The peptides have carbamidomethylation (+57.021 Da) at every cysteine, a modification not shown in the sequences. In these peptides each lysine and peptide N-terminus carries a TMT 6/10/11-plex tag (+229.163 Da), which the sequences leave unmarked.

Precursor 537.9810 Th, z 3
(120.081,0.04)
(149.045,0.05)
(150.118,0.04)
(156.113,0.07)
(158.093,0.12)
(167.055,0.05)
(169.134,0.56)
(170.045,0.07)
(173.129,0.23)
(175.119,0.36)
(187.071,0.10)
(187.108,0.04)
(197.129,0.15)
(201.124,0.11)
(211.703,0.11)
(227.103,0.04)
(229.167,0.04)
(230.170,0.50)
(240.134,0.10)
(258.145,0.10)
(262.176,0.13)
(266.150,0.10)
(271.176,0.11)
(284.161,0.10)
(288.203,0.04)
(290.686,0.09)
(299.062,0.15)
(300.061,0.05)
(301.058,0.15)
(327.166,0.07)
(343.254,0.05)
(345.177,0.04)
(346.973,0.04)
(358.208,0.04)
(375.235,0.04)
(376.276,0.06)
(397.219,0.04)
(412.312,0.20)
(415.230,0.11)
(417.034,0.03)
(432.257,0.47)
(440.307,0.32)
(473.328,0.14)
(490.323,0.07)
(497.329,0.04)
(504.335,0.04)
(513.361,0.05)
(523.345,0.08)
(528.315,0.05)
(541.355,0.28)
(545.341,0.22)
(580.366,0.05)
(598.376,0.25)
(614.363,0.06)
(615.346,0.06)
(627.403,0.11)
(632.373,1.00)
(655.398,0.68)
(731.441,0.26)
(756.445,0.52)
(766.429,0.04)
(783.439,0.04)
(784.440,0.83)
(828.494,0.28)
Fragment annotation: 158.093 [y1-17], 169.134 [int. PV-28], 173.129 [int. SL-28], 175.119 [y1], 187.071 [int. GE], 187.108 [int. VS], 197.129 [int. PV], 201.124 [int. SL], 227.103 [int. EP], 230.170 [cleaved tag], 240.134 [int. SLG-18], 258.145 [int. SLG], 266.150 [int. PVS-18], 271.176 [y2-17], 284.161 [int. PVS], 288.203 [y2], 345.177 [int. SLGS], 358.208 [y3-17], 375.235 [y3], 412.312 [a2], 415.230 [y4-17], 432.257 [y4], 440.307 [b2], 513.361 [a3], 523.345 [b3-18], 528.315 [y5-17], 541.355 [b3], 545.341 [y5], 580.366 [b4-18], 598.376 [b4], 614.363 [y6-18], 615.346 [y6-17], 627.403 [a5], 632.373 [y6], 655.398 [b5], 731.441 [y7], 756.445 [a6], 766.429 [b6-18], 784.440 [b6], 828.494 [y8]
Interpretation: PLTGGEPVSLGSLR 0.98
Modified residues: only the fixed ones | Chemical formula: C68[13C]4H123N18[15N]O22 | Precursor mass error: +1.1 ppm | Explained intensity: 84% | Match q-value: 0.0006 | Species: Mus musculus | Residues whose order the peaks leave open: P1-L2

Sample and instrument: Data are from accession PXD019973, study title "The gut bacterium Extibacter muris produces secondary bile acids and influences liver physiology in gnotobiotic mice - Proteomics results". The sample was taken from Mus musculus. Sample details: material: liver. enzyme=trypsin. The peptides were measured on Q Exactive HF.